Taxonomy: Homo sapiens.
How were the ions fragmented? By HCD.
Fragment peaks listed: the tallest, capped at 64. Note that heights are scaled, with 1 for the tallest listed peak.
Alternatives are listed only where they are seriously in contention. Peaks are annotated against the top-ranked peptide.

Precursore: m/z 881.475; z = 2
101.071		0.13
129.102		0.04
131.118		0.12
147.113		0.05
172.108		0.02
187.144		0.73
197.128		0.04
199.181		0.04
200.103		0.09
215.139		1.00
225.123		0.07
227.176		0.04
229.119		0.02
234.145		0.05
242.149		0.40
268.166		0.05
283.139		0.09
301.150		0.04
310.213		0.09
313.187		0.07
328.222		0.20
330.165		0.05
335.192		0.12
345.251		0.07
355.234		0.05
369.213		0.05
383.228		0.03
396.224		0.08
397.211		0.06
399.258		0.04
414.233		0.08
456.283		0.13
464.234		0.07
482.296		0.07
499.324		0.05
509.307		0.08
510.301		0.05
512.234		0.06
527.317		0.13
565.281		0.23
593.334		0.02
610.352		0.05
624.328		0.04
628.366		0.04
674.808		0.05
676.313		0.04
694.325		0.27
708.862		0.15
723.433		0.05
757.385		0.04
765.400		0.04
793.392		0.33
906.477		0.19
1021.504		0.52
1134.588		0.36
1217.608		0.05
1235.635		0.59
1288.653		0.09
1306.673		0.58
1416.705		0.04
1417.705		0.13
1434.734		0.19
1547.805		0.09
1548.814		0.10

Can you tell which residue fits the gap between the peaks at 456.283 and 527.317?
The spacing comes out at 71.034. That corresponds to alanine (A), residue mass 71.037.

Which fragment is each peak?
215.139 is b2+ | 187.144 is a2+ | 1235.635 is y11+ | 1306.673 is y12+ | 1021.504 is y9+ | 242.149 is LQ internal | 1134.588 is y10+ | 793.392 is y7+ | 694.325 is y6+ | 565.281 is y5+ | 328.222 is b3+ | 906.477 is y8+ | 1434.734 is y13+ | 708.862 is y13-H2O++ | 1417.705 is y13-NH3+ | 456.283 is b4+ | 101.071 is Imm-Q | 527.317 is b5+ | 335.192 is y3+ | 1548.814 is y14+ isotope | 200.103 is QA internal | 310.213 is b3-H2O+ | 283.139 is QAT-H2O internal | 1288.653 is y12-H2O+ | 1547.805 is y14+ | 414.233 is LQAT internal | 509.307 is b5-H2O+ | 313.187 is LQA internal | 464.234 is y4+ | 330.165 is TLD internal | 234.145 is y2+ | 610.352 is b6-H2O+ | 499.324 is a5+ | 355.234 is LLQ internal | 147.113 is y1+ | 723.433 is b7-H2O+ | 227.176 is LL internal | 676.313 is y6-H2O+ | 301.150 is QAT internal | 628.366 is b6+ | 765.400 is y14-H2O++ | 129.102 is y1-H2O+ | 199.181 is LL-CO internal | 197.128 is b2-H2O+ | 172.108 is QA-CO internal | 229.119 is LD internal

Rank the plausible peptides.
TLLQATLDIVETETSK
Certainty: secure

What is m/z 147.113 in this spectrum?
m/z 147.113, ion y1+, the last residue (K), charge 1+.

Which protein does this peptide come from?
24-hydroxycholesterol 7-alpha-hydroxylase (CYP39A1, Q9NYL5), residues 245 to 260.